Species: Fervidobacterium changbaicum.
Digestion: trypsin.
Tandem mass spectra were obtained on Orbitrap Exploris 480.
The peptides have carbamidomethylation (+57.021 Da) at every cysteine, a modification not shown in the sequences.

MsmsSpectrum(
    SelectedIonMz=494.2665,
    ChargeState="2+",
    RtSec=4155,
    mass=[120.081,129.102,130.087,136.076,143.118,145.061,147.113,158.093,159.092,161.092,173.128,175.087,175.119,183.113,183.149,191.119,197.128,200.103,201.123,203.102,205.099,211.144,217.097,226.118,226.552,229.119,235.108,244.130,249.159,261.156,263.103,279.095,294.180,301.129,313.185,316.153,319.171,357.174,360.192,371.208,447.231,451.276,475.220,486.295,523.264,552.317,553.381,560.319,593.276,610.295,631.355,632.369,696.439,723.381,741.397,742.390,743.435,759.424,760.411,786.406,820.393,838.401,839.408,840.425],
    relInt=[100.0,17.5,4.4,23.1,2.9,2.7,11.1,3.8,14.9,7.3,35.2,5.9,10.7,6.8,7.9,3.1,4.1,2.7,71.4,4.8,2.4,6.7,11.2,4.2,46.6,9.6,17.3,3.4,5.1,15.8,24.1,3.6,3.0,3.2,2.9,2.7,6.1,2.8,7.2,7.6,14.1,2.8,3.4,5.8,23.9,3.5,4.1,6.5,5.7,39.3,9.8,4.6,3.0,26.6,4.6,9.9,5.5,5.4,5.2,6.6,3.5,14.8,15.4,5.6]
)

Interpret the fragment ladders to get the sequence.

Precursor (2+) at m/z 494.2665: neutral mass 986.518 Da.

y series, reading in from the C-terminus, initial value water plus a proton (19.018):
y1 147.113: +128.095 = K
y2 261.156: +114.043 = N
y3 447.231: +186.075 = W
y4 560.319: +113.088 = L/I
y5 631.355: +71.036 = A
y6 759.424: +128.069 = Q
Step from the final y ion to the whole peptide (MH+): 228.10 = possibly D + L/I, or E + V, or M + P, or N + N

b ladder, read from the N-terminal end, beginning with a proton (1.007):
b2 229.119: +228.112 = possibly D + L/I, or E + V, or M + P
b3 357.174: +128.055 = Q

From these steps alone: [228.112]QALWNK. Read L as L or I.

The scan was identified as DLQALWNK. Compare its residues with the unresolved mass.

Gap 228.112 -> DL (228.111)
Its calculated mass is 986.519 Da, and the precursor gives 986.518.

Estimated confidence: very strong
Peaks accounted for: {"129.102": "y1-H2O", "130.087": "y1-NH3", "147.113": "y1", "159.092": "imm(W)", "201.123": "a2", "229.119": "b2", "244.130": "y2-NH3", "261.156": "y2", "313.185": "LQA internal", "357.174": "b3", "371.208": "ALW internal", "447.231": "y3", "560.319": "y4", "631.355": "y5", "742.390": "y6-NH3", "759.424": "y6"}